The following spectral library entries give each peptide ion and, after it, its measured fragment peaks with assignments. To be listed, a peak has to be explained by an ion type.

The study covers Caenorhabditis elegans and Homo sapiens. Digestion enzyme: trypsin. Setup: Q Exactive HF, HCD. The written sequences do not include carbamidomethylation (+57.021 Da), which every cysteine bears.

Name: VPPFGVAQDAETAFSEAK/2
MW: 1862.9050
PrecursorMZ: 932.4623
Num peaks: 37
129.103 163 y1-H2O
130.086 92 y1-NH3
147.113 178 y1
169.134 403 a2
195.112 39 internal-PP
197.129 246 b2
200.140 50 y2-H2O
201.124 65 y2-NH3
217.080 38 internal-SE
218.150 182 y2
228.134 42 internal-GVA
294.181 43 b3
302.151 81 internal-PFG
329.181 49 y3-H2O
342.182 65 internal-PPF
399.201 59 internal-PPFG
401.219 51 internal-PFGV
434.227 114 y4
470.275 60 a5
472.254 36 internal-PFGVA
498.273 137 b5
581.294 72 y5
652.334 78 y6
753.383 86 y7
834.405 115 y16++
873.920 65 y17-H2O++
882.424 63 y8
882.928 999 y17++
953.459 120 y9
1068.485 77 y10
1179.510 43 y11-NH3
1196.532 81 y11
1267.583 164 y12
1366.636 45 y13
1423.669 139 y14
1570.733 85 y15
1667.788 377 y16
Probability correct: 99%

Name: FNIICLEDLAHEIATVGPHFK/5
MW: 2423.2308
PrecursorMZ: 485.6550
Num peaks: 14
201.123 141 internal-TV
209.104 164 internal-AH
262.118 999 b2
267.108 175 internal-HE
292.142 212 internal-GPH
294.182 279 y2
375.202 664 b3
431.243 143 y3
528.298 169 y4
585.317 468 y5
618.333 176 y11++
684.383 197 y6
785.426 218 y7
856.463 227 y8
Probability correct: 99%

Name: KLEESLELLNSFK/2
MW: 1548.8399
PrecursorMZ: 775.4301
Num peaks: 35
120.081 348 imm. F
129.103 999 y1-H2O
130.087 161 y1-NH3
147.113 267 y1
173.129 41 internal-SL-CO
200.139 44 internal-LN-CO
201.123 90 internal-SL
215.139 90 internal-LE-CO
224.176 63 b2-H2O
225.159 50 b2-NH3
228.134 58 internal-LN
242.188 105 b2
243.134 110 internal-LE
294.181 151 y2
330.169 36 internal-ESL
353.219 87 b3-H2O
371.230 70 b3
381.214 146 y3
459.213 36 internal-LEES
478.230 57 y4-NH3
495.258 176 y4
608.345 136 y5
700.391 37 b6
721.428 115 y6
766.430 51 p-H2O++
766.924 59 p-NH3++
829.432 71 b7
850.472 118 y7
942.519 99 b8
963.561 69 y8
1050.585 139 y9
1055.604 63 b9
1179.622 109 y10
1308.673 244 y11
1421.754 122 y12
Probability correct: 99%

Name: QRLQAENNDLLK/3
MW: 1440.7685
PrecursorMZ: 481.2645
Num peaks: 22
101.072 438 a1
102.055 766 imm. E
129.102 758 y1-H2O
130.087 659 y1-NH3
147.113 999 y1
187.144 252 y3++
255.145 135 b4-NH3++
260.197 306 y2
263.658 138 b4++
268.140 280 b2-NH3
285.166 210 b2
343.161 153 internal-NDL
344.120 329 internal-NND
373.279 168 y3
381.225 243 b3-NH3
398.249 335 b3
509.288 269 b4-NH3
526.315 328 b4
569.348 169 a5
580.318 140 b5-NH3
597.347 276 b5
716.395 323 y6
Probability correct: 99%